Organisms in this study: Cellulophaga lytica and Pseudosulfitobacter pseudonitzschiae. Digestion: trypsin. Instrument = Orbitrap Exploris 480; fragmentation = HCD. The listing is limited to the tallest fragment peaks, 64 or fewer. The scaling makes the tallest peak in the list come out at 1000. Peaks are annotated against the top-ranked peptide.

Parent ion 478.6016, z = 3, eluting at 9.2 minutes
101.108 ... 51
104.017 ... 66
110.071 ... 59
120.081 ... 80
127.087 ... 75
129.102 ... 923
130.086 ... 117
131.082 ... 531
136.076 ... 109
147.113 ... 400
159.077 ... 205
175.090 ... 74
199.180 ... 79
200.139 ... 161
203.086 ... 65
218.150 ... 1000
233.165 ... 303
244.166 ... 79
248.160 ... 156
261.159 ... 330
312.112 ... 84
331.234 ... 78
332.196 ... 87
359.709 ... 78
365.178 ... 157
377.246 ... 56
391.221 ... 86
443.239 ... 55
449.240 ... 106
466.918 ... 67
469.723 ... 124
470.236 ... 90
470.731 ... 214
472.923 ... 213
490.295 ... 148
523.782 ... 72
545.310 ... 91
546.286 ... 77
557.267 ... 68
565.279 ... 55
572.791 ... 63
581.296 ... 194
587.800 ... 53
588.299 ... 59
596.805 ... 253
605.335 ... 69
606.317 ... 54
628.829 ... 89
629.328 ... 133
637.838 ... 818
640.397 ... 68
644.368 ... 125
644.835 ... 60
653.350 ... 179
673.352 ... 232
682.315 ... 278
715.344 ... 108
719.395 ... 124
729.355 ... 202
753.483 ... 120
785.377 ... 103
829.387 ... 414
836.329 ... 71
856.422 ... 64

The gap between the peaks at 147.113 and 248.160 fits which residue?
With a residue mass of 101.048, threonine (T) matches the gap of 101.047.

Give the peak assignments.
147.113 is y1 | 248.160 is y2 | 490.295 is y4 | 719.395 is y6 | 546.286 is y9^2 | 596.805 is y10^2 | 653.350 is y11^2 | 129.102 is y1-H2O | 130.086 is y1-NH3 | 587.800 is y10-H2O^2 | 588.299 is y10-NH3^2 | 644.835 is y11-NH3^2 | 101.108 is a1 | 472.923 is prec-NH3^3

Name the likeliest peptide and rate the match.
KITDKETQEITK (firm)

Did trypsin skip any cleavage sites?
2, located after K1 and K5.